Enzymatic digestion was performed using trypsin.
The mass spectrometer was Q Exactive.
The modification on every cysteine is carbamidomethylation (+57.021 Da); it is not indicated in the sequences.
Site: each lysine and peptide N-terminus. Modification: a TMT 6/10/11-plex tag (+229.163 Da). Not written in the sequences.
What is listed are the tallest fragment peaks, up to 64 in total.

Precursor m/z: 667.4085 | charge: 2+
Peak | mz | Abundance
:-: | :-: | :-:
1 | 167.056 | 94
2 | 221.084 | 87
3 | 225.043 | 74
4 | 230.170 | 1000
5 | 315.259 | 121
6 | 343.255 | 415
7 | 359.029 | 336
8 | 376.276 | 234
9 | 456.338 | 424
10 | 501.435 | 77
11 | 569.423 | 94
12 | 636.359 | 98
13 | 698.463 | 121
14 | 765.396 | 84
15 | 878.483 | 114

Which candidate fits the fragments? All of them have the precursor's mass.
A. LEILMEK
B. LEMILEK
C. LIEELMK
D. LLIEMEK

LLIEMEK, option D. How many b and y ions does each candidate match? 4 for A, 2 for B, 4 for C and 8 for D.

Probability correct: 0.99
Assigned peaks:
230.170: intact tag
315.259: a1
343.255: b1
376.276: y1
456.338: b2
569.423: b3
636.359: y3
698.463: b4
765.396: y4
878.483: y5